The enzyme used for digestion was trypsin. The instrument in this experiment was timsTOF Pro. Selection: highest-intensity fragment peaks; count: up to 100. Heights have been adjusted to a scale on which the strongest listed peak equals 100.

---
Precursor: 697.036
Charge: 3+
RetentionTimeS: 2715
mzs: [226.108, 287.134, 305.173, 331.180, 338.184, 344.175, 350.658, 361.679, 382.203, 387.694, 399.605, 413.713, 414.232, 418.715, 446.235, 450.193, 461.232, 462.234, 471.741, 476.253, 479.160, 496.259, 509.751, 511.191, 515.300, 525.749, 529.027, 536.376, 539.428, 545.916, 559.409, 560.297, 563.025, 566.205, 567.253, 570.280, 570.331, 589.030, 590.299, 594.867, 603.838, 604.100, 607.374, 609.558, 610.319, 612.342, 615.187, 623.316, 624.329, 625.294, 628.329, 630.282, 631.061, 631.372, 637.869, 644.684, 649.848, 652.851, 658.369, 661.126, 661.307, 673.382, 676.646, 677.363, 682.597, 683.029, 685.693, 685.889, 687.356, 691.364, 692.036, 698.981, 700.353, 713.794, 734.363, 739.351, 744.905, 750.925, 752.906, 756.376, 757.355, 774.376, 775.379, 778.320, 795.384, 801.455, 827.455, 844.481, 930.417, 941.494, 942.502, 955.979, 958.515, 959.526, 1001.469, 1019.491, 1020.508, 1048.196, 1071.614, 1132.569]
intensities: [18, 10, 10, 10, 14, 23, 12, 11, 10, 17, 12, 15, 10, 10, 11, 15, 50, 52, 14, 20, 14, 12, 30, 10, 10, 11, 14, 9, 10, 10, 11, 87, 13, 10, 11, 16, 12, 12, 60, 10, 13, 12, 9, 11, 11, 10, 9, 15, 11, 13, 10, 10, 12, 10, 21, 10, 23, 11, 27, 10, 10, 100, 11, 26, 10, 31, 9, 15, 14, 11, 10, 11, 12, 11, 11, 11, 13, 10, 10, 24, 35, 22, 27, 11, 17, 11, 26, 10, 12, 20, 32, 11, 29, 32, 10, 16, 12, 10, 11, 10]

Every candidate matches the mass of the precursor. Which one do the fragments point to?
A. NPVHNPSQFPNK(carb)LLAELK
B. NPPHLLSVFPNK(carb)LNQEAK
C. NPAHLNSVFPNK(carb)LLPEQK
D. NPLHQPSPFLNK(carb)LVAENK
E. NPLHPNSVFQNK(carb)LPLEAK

D, that is, NPLHQPSPFLNK(carb)LVAENK.

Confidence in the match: very likely, 90%
Peak identities:
| m/z | ion |
|---|---|
| 461.23 | y(4) |
| 560.30 | y(5) |
| 673.38 | y(6) |
| 844.48 | y(7) |
| 958.52 | y(8) |
| 1071.61 | y(9) |
| 658.37 | y(11)++ |
| 462.23 | b(4) |
| 590.30 | b(5) |
| 687.36 | b(6) |
| 344.18 | b(6)++ |
| 774.38 | b(7) |
| 387.69 | b(7)++ |
| 509.75 | b(9)++ |
| 623.32 | b(11)++ |
| 827.46 | y(7)-NH3 |
| 414.23 | y(7)-NH3++ |
| 941.49 | y(8)-NH3 |
| 649.85 | y(11)-NH3++ |
| 287.13 | b(5)-NH3++ |
| 756.38 | b(7)-H2O |
| 757.36 | b(7)-NH3 |
| 1001.47 | b(9)-NH3 |
| 700.35 | b(12)-NH3++ |
| 691.36 | prec-NH3+++ |
| 959.53 | y(8) iso1 |